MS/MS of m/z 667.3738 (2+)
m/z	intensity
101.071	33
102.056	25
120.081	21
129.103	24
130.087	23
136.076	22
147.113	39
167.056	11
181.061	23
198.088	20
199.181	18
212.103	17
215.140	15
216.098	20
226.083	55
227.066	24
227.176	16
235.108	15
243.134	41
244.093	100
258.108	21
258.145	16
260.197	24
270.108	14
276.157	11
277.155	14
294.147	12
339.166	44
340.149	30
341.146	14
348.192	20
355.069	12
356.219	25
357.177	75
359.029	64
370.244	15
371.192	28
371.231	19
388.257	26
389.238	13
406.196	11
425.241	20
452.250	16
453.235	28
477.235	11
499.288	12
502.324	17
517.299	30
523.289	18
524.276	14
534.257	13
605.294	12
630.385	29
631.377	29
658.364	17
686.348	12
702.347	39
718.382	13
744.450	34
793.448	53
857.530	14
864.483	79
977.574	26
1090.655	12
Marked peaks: 101.07 [a1], 102.06 [imm(E)], 129.10 [y1-H2O], 130.09 [y1-NH3], 136.08 [imm(Y)], 147.11 [y1], 199.18 [int(LL-CO)], 215.14 [int(LE-CO)], 216.10 [a2], 226.08 [b2-H2O], 227.07 [b2-NH3], 227.18 [int(LL)], 235.11 [int(AY)], 243.13 [int(LE)], 244.09 [b2], 258.11 [int(EQ)], 260.20 [y2], 277.16 [int(YL)], 339.17 [b3-H2O], 340.15 [b3-NH3], 348.19 [int(LAY)], 357.18 [b3], 370.24 [y3-H2O], 371.19 [int(LEQ)], 371.23 [y3-NH3], 388.26 [y3], 406.20 [int(YLE)], 452.25 [b4-H2O], 453.24 [b4-NH3], 477.24 [int(AYLE)], 499.29 [y4-H2O], 517.30 [y4], 523.29 [b5-H2O], 524.28 [b5-NH3], 534.26 [int(YLEQ)], 630.39 [y5], 658.36 [prec-H2O 2+], 686.35 [b6-H2O], 793.45 [y6], 864.48 [y7], 977.57 [y8], 1090.66 [y9]
Peptide: QDLLAYLEQIK
Confidence: confident
PTMs: none
Monoisotopic mass: 1332.7289 Da
Matched intensity: 72%
Bond coverage: 9 of 10
Order not shown by the fragments: Q1-D2

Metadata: Taxon: Sus scrofa domesticus. The sample: material: decellularized heart extracellular matrix hydrogel. The peptides come from proteins digested with trypsin. Acquisition details: instrument Q Exactive HF, fragmentation HCD.